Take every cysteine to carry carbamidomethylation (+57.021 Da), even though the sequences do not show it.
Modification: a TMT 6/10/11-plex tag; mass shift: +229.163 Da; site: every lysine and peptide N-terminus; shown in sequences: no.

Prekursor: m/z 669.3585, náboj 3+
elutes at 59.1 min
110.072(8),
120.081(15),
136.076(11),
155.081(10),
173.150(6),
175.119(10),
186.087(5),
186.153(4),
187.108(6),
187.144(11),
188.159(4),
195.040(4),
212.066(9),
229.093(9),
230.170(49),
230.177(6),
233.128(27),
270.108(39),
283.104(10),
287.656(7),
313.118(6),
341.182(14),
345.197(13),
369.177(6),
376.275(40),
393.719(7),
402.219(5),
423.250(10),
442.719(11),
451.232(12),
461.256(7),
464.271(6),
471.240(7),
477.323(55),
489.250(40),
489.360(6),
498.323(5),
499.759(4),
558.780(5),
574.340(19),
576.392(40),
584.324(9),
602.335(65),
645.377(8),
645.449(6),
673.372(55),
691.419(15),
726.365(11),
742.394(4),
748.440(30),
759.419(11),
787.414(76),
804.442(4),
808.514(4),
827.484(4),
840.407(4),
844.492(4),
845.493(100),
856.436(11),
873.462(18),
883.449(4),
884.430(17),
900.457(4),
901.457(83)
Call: DGSLANNPYPGDVTK (secure, 99%)
Modifications: only the fixed ones
Mass error: +0.7 ppm
Matched intensity: 77%
Bond coverage: 13 of 14
From protein: Ubiquitin-associated protein 2 (UBAP2, Q5T6F2)
Residues: 854-868
Organism: Homo sapiens
Ions assigned:
136.076  imm. Y
155.081  int. PG
186.087  int. AN
229.093  int. NN
230.170  intact tag
270.108  int. PGD
345.197  b(1)
369.177  int. PGDV
376.275  y(1)
402.219  b(2)
423.250  y(6)++
461.256  a(3)
471.240  b(3)-H2O
477.323  y(2)
489.250  b(3)
574.340  a(4)
576.392  y(3)
584.324  b(4)-H2O
602.335  b(4)
645.377  a(5)
673.372  b(5)
691.419  y(4)
748.440  y(5)
759.419  a(6)
787.414  b(6)
827.484  y(6)-H2O
845.493  y(6)
873.462  a(7)
883.449  b(7)-H2O
884.430  b(7)-NH3
901.457  b(7)

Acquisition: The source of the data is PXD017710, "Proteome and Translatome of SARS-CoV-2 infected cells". Biological source: Homo sapiens. Experimental condition: run type: fraction series; material: cells; fraction: 3. Digest: trypsin. Which instrument and fragmentation? Q Exactive HF and HCD.